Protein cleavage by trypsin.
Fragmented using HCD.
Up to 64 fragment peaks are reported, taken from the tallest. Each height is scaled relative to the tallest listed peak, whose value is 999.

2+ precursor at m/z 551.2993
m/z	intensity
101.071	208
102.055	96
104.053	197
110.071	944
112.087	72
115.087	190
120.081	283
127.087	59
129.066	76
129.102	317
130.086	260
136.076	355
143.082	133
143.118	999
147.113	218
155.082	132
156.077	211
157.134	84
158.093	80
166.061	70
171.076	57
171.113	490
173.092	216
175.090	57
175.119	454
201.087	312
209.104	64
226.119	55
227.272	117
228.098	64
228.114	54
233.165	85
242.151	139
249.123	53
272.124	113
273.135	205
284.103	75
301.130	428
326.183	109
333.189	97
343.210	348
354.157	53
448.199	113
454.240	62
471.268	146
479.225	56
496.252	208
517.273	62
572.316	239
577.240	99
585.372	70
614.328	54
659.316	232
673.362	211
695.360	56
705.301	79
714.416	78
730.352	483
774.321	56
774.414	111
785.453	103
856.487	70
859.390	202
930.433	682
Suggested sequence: SGTAAEITPVR
Conf.: 0.85
Precursor mass error: +1.3 ppm; Intensity explained: 9%; Backbone bonds with an ion: 5 of 10; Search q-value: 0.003; Termini: one end was not made by the enzyme; Residues whose order the peaks leave open: S1-T3, I7-V10
Annotation:
101.071	208	unknown
102.055	96	imm(E)
104.053	197	unknown
110.071	944	unknown
112.087	72	imm(R-NH3)
115.087	190	unknown
120.081	283	unknown
127.087	59	unknown
129.066	76	unknown
129.102	317	unknown
130.086	260	unknown
136.076	355	unknown
143.082	133	unknown
143.118	999	unknown
147.113	218	unknown
155.082	132	unknown
156.077	211	unknown
157.134	84	unknown
158.093	80	y1-NH3
166.061	70	unknown
171.076	57	unknown
171.113	490	unknown
173.092	216	unknown
175.090	57	unknown
175.119	454	y1
201.087	312	unknown
209.104	64	unknown
226.119	55	unknown
227.272	117	unknown
228.098	64	b3-H2O
228.114	54	unknown
233.165	85	unknown
242.151	139	unknown
249.123	53	unknown
272.124	113	unknown
273.135	205	unknown
284.103	75	unknown
301.130	428	unknown
326.183	109	unknown
333.189	97	unknown
343.210	348	unknown
354.157	53	unknown
448.199	113	unknown
454.240	62	unknown
471.268	146	unknown
479.225	56	unknown
496.252	208	unknown
517.273	62	unknown
572.316	239	unknown
577.240	99	unknown
585.372	70	y5
614.328	54	unknown
659.316	232	unknown
673.362	211	unknown
695.360	56	unknown
705.301	79	unknown
714.416	78	y6
730.352	483	unknown
774.321	56	unknown
774.414	111	unknown
785.453	103	y7
856.487	70	y8
859.390	202	unknown
930.433	682	unknown